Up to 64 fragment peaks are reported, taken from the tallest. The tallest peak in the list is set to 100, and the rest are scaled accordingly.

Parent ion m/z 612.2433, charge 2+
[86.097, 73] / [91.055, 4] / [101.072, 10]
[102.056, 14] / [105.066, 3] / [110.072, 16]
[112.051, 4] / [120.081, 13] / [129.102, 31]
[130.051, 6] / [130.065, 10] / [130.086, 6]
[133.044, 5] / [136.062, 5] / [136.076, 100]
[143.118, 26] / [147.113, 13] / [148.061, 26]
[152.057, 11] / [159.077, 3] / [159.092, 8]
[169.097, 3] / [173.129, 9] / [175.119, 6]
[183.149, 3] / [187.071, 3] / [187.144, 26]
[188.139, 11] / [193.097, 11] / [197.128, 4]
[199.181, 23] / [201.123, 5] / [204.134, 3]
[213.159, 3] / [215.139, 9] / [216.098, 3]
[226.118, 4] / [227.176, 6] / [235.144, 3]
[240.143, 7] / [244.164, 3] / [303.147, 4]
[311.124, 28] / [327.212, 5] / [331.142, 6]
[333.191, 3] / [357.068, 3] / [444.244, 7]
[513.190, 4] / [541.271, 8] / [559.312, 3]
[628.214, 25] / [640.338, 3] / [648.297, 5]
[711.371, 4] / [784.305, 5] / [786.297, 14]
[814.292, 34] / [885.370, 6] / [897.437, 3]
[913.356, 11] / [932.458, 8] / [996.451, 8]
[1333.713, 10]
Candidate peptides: {"[+57.0215]-SC[+57.0215]AHDWVYE": "70%"}
Explained peaks:
Imm-Y	136.08
b6	814.29
y2	311.12
y1	148.06
b5	628.21
Imm-H	110.07
a6	786.30
Imm-E	102.06
b7	913.36
Imm-W	159.09
y1-18	130.05
a7	885.37
Imm-C(cam)	133.04
b4	513.19

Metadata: The sample analysed here came from Mus musculus. Sample details: strain: NOD; material: pancreatic islets. The digestion used trypsin. The peptides were measured on timsTOF. Where isotope peaks gave a fragment's charge, it was converted to its singly charged m/z.